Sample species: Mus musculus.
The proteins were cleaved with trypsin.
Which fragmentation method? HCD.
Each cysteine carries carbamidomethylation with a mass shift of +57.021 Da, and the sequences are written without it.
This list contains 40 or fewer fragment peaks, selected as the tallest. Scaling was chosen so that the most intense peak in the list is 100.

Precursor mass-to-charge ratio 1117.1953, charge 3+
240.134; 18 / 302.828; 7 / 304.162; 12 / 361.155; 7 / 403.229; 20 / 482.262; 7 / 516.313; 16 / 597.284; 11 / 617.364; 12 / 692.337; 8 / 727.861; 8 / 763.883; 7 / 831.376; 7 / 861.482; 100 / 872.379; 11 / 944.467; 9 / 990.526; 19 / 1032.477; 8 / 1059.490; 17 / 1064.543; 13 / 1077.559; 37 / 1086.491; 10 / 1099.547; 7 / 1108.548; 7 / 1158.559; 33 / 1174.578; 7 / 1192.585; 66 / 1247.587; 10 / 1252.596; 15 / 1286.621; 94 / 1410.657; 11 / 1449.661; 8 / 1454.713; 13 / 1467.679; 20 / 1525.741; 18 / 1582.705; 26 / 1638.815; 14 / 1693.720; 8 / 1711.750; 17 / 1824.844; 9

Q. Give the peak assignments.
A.
ion	m/z
PAA internal	240.134
y2	304.162
b3	361.155
y3	403.229
PAALE internal	482.262
y4	516.313
PAALED internal	597.284
y5	617.364
b12(2+)	692.337
b13(2+)	727.861
b7	831.376
y7	861.482
b8	944.467
y8	990.526
y18(2+)	1032.477
b9	1059.490
y9	1077.559
b10	1158.559
y10-18	1174.578
y10	1192.585
b11	1286.621
y11	1410.657
y12-18	1449.661
b13	1454.713
y12	1467.679
b14	1525.741
y13	1582.705
b15	1638.815
y14-18	1693.720
y14	1711.750
y15	1824.844

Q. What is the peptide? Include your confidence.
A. TVCIYGHLDVQPAALEDGW[+31.9898]DSEPFTLVER (very likely, 90%)

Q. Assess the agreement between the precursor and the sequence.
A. The m/z should be 1117.1942 in theory, so the error is +1.0 ppm.

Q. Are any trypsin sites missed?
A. No, none.

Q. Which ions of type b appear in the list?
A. b3, b7, b8, b9, b10, b11, b12, b13, b14 and b15.